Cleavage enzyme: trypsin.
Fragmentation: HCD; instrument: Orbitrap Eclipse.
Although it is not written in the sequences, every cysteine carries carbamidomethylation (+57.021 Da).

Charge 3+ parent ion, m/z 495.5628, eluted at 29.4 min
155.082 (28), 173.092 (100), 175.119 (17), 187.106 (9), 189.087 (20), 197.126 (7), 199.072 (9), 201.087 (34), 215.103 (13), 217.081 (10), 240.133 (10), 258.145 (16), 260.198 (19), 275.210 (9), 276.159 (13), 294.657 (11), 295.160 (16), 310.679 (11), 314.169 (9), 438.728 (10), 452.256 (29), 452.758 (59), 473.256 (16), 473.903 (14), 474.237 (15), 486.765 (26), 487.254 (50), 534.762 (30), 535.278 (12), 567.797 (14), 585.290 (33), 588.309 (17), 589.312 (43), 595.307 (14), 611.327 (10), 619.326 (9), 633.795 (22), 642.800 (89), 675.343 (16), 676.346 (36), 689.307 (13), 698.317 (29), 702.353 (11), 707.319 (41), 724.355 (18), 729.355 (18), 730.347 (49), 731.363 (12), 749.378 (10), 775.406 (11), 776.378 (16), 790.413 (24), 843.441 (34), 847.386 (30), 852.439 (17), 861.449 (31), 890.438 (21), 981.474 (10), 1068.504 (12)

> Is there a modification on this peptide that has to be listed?
The answer is no.

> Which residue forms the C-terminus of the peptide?
Lysine (K)

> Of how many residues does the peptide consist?
A total of 13 residues.

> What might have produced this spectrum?
AEDTSEKEFTAEK [0.99]

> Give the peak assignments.
276.16,y2
595.31,y5
724.36,y6
852.44,y7
981.47,y8
1068.50,y9
534.76,y9(2+)
585.29,y10(2+)
642.80,y11(2+)
707.32,y12(2+)
201.09,b2
258.15,y2-H2O
633.80,y11-H2O(2+)
698.32,y12-H2O(2+)
173.09,a2

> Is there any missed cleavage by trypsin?
1 in total, after K7.

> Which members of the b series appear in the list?
b2.

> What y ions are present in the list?
y2, y5, y6, y7, y8, y9, y10, y11 and y12.

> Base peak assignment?
What appears at m/z 173.092 is a2, namely the first 2 residues (AE), charge 1+, minus CO.